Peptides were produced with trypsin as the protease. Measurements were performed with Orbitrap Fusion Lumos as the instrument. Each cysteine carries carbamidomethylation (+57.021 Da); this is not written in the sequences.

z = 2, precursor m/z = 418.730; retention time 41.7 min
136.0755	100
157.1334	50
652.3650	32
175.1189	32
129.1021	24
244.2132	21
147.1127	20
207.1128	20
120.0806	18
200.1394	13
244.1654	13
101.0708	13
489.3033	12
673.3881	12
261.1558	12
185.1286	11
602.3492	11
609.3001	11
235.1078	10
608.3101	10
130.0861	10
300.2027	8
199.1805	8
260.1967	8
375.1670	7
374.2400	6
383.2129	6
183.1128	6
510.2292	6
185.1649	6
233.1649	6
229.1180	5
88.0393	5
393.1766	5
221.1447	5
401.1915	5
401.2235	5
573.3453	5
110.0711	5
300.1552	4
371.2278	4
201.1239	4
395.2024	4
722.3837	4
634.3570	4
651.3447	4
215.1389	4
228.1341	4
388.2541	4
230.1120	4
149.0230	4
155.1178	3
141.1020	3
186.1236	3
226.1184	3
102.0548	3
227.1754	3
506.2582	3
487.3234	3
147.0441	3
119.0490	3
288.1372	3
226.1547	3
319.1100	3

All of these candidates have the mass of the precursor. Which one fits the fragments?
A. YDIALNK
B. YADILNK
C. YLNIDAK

Option B, YADILNK. Totals of matched b and y ions: 4 for A, 8 for B and 2 for C.

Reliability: 0.99
What each peak is: {"y1": 147.1127, "y2": 261.1558, "y3": 374.2400, "y4": 487.3234, "y4 2+": 244.1654, "y5": 602.3492, "y6": 673.3881, "b2": 235.1078, "y1-H2O": 129.1021, "y1-NH3": 130.0861, "a2": 207.1128, "internal ADI": 300.1552, "Imm-D": 88.0393, "Imm-Y": 136.0755}